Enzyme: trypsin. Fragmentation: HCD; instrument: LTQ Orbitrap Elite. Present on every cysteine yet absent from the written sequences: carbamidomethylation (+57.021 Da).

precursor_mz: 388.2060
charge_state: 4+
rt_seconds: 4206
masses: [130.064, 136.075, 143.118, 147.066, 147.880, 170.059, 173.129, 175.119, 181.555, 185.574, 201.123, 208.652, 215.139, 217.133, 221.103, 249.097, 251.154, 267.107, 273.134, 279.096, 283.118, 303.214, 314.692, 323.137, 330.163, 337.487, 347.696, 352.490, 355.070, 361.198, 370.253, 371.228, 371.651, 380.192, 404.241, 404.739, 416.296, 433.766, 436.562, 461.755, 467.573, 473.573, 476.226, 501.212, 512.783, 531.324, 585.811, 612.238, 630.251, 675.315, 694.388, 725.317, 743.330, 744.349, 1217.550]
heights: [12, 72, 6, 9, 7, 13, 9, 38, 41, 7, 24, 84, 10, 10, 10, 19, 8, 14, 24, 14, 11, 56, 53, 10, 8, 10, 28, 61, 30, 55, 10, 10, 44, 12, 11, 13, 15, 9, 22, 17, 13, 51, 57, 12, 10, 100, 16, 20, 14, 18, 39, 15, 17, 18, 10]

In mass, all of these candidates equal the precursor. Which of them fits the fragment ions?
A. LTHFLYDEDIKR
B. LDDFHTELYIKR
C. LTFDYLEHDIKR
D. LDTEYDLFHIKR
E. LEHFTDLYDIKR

Answer: E

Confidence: 99%
Annotation: 175.12 y1, 303.21 y2, 416.30 y3, 208.65 y3(2+), 531.32 y4, 694.39 y5, 347.70 y5(2+), 404.24 y6(2+), 461.76 y7(2+), 585.81 y9(2+), 436.56 y10(3+), 380.19 b3, 743.33 b6, 215.14 a2, 249.10 int. EH-H2O, 267.11 int. EH, 279.10 int. YD, 501.21 int. HFTD, 136.08 imm(Y)